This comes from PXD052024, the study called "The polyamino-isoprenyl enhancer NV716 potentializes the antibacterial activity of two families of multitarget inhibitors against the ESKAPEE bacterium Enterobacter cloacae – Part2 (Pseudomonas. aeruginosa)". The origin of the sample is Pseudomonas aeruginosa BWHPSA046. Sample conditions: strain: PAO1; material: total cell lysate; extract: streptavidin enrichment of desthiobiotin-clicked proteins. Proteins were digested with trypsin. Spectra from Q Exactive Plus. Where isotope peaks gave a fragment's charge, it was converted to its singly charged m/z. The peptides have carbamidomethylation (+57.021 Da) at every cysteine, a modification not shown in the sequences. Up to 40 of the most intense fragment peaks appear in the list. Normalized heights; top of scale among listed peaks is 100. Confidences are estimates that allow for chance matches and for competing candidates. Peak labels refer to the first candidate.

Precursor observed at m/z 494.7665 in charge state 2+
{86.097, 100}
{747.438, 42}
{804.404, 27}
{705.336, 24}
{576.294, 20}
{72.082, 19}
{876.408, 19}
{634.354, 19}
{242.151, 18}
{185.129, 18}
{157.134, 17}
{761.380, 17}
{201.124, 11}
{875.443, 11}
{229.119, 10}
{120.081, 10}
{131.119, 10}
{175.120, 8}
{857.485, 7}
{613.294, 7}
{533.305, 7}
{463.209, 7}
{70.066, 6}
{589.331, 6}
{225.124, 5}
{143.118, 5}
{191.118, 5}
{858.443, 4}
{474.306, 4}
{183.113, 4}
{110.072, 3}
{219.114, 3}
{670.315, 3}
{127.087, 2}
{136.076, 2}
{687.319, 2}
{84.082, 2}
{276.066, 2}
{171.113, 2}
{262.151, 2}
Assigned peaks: 175.120: y1 +R | 463.209: y3 +CQ | 576.294: y4 +L | 705.336: y5 +E | 804.404: y6 +V | 875.443: y7 +A | 185.129: b2 +LA | 157.134: a2 | 143.118: int(AV-CO) | 171.113: int(AV) | 201.124: int(VE-CO) | 229.119: int(VE) | 72.082: Imm-V | 86.097: Imm-L/I
Putative peptide: LAVELCQR
Estimated probability: 0.99
Elemental formula: C41H73N13O13S
Monoisotopic mass: 987.5172 Da
Precursor mass error: +1.3 ppm
Explained intensity: 57%
Bonds covered: 6 of 7
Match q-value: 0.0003
From protein: Dihydroxy-acid dehydratase (ilvD, Q9I6E0)
Location: 236-243
Taxon: Pseudomonas aeruginosa
Precursor neutral mass: 987.518 Da
Residues the ladder does not order: C6-Q7